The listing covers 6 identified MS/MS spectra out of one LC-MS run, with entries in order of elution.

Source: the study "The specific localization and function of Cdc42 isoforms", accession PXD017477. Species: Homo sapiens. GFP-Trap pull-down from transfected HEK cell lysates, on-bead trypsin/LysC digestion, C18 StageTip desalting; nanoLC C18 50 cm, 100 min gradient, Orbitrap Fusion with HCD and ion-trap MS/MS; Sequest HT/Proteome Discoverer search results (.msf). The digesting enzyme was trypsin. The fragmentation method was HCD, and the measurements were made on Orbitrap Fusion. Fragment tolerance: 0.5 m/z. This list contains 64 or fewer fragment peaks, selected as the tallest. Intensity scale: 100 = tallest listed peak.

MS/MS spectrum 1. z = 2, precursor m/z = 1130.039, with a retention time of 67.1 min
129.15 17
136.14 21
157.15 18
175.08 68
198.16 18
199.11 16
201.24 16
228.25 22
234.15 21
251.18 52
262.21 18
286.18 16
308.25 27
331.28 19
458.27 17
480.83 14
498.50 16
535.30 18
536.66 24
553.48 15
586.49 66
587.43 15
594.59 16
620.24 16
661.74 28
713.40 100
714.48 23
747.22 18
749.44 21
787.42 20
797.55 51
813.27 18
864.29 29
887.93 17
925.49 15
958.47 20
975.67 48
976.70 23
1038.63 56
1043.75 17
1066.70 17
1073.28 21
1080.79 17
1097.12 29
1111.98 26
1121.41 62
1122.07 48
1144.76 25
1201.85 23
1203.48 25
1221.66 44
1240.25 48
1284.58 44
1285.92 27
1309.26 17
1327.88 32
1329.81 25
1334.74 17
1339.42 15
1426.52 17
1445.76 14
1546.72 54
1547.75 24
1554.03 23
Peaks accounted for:
a1+ 129.15
y1-H2O+ 157.15
y1+ 175.08
b2+ 286.18
y7+ 713.40
y7+ iso1 714.48
y9-NH3+ 958.47
y9+ 975.67
y9+ iso1 976.70
b9+ 1038.63
parent-H2O++ 1121.41
y11+ 1221.66
b11+ 1284.58
b13+ 1546.72
b13+ iso1 1547.75
Likeliest peptide: REHINLGCDMDFDIAGPSIR (confidence 0.90)

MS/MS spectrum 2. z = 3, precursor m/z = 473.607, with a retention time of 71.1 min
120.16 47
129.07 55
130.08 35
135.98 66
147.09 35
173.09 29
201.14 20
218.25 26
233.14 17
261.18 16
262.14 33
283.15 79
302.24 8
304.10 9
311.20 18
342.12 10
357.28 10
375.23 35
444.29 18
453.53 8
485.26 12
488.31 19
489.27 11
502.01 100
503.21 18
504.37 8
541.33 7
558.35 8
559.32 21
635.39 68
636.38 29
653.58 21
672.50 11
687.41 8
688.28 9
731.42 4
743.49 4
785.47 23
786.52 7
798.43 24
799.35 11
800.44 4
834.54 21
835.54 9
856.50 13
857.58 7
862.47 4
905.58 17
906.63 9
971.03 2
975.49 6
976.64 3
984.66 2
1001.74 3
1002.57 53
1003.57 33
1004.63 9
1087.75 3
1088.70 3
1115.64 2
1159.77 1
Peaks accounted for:
imm(F) 120.16
y1-H2O+ 129.07
y1+ 147.09
a2+ 173.09
b2+ 201.14
y2+ 218.25
b3+ 304.10
y4+ 444.29
y8++ 453.53
b9++ 488.31
y9++ 502.01
y5-H2O+ 541.33
y10++ 558.35
y5+ 559.32
y12++ 653.58
y6+ 687.41
y7+ 834.54
y7+ iso1 835.54
y8+ 905.58
y8+ iso1 906.63
b9+ 975.49
b9+ iso1 976.64
y9+ 1002.57
y9+ iso1 1003.57
b10+ 1088.70
y10+ 1115.64
Likeliest peptide: LSCLPAFKDLIAK (confidence 0.90)

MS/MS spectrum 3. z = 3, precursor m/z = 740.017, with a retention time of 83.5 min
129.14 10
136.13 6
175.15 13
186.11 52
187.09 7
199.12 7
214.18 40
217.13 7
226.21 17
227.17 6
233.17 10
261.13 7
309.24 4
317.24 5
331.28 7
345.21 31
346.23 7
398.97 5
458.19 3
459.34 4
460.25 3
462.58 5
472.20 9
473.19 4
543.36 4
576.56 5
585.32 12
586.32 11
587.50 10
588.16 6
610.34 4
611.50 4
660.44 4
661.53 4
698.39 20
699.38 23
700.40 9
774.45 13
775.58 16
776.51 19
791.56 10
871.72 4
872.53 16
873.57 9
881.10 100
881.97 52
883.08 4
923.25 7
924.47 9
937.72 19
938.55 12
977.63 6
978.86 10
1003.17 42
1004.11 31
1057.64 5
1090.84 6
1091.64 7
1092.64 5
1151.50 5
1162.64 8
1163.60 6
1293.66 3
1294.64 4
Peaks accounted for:
y1+ 175.15
a2+ 186.11
b2+ 214.18
a3+ 317.24
y2+ 331.28
b3+ 345.21
b4+ 458.19
y3+ 459.34
y8++ 576.56
y5+ 774.45
y13++ 881.10
y14++ 937.72
y15++ 1003.17
y8+ 1151.50
Likeliest peptide: NVMIPIFHDMMDWEQRR (confidence 0.99)
Theoretical neutral mass: 2217.0282 Da; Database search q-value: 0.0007

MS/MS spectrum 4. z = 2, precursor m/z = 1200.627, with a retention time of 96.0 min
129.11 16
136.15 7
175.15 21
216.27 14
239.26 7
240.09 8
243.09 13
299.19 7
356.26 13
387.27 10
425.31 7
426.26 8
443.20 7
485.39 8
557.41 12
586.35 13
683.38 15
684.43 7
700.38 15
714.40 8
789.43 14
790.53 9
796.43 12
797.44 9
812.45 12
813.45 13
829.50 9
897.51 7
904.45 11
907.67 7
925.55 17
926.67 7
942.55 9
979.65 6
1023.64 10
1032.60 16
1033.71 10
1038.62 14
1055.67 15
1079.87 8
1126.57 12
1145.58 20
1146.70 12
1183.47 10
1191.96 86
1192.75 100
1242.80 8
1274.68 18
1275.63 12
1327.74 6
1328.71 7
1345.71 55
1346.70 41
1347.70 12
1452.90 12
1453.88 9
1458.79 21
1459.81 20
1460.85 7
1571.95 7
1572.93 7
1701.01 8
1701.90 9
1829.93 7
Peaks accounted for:
y1+ 175.15
b2+ 243.09
b3+ 356.26
y3+ 387.27
b4-H2O+ 425.31
b4-NH3+ 426.26
b4+ 443.20
y5+ 557.41
b6-NH3+ 683.38
b6-NH3+ iso1 684.43
b6+ 700.38
y7+ 789.43
y7+ iso1 790.53
b7-NH3+ 812.45
b7+ 829.50
y8+ 904.45
b8-NH3+ 925.55
b8-NH3+ iso1 926.67
b8+ 942.55
y17++ 979.65
y9+ 1032.60
y9+ iso1 1033.71
b9-NH3+ 1038.62
b9+ 1055.67
y19++ 1079.87
b10+ 1126.57
y10+ 1145.58
y10+ iso1 1146.70
parent-H2O++ 1191.96
y11+ 1274.68
y11+ iso1 1275.63
y12-H2O+ 1327.74
y12-NH3+ 1328.71
y12+ 1345.71
y12+ iso1 1346.70
y13+ 1458.79
y13+ iso1 1459.81
y14+ 1571.95
y14+ iso1 1572.93
y15+ 1701.01
y15+ iso1 1701.90
y16+ 1829.93
Likeliest peptide: QNLSKEELIAELQDCEGLIVR (confidence 0.90)

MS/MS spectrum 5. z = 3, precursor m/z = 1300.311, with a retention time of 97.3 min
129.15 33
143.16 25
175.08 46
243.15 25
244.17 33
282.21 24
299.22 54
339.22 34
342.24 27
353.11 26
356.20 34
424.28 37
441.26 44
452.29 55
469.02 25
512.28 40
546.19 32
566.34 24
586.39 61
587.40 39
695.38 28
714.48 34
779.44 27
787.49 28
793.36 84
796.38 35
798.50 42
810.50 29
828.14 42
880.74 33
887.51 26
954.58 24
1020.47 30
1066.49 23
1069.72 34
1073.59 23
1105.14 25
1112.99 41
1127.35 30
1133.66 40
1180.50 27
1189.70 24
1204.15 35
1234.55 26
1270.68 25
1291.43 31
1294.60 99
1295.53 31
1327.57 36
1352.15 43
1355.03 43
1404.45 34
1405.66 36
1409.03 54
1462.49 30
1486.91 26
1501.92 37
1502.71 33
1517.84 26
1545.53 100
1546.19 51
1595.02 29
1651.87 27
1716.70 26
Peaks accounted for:
y1+ 175.08
b3-NH3+ 282.21
b3+ 299.22
b4+ 356.20
b8+ 810.50
y14++ 828.14
y7+ 887.51
y18++ 1020.47
b20++ or b10-NH3+ 1066.49
y19++ 1069.72
y20++ 1105.14
b11-NH3+ 1180.50
b24++ 1291.43
parent-H2O+++ 1294.60
y24++ 1352.15
y12+ 1404.45
y25++ 1409.03
y26++ 1501.92
y13+ 1517.84
y27++ 1545.53
y28++ 1595.02
y29++ 1651.87
Likeliest peptide: QAVGIQNVSWNYDQSAVVATLHLSEATENNVAWQR (confidence 0.99)
Theoretical neutral mass: 3897.9034 Da; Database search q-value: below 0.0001

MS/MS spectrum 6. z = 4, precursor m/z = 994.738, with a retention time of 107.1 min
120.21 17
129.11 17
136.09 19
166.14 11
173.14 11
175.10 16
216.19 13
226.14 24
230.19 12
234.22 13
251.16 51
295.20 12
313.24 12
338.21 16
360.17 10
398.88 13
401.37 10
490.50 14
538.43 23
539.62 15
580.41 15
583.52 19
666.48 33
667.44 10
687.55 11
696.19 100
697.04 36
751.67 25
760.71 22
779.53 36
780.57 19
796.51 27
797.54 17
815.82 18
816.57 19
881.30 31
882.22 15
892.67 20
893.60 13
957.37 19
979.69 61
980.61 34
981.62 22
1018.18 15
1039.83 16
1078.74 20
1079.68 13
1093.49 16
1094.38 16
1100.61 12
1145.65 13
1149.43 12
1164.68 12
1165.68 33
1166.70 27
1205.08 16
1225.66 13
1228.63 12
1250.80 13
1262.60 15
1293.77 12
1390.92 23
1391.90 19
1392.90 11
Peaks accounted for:
imm(F) 120.21
imm(Y) 136.09
y1+ 175.10
b4++ 226.14
b2+ 251.16
b3+ 338.21
y3+ 401.37
y8++ 490.50
y4+ 538.43
b5+ 580.41
y10++ 583.52
y5+ 666.48
y5+ iso1 667.44
y12++ 696.19
y13++ or y20-H2O+++ 760.71
y6+ 779.53
y6+ iso1 780.57
y15++ 881.30
y7+ 892.67
y7+ iso1 893.60
y8+ 979.69
y8+ iso1 980.61
y9+ 1078.74
y9+ iso1 1079.68
y20++ 1149.43
y10+ 1165.68
y10+ iso1 1166.70
y11+ or b23++ 1293.77
y12+ 1390.92
y12+ iso1 1391.90
Likeliest peptide: LHSLEETFGCGYLNDFNTACLQEPQSVSILQHLLR (confidence 0.90)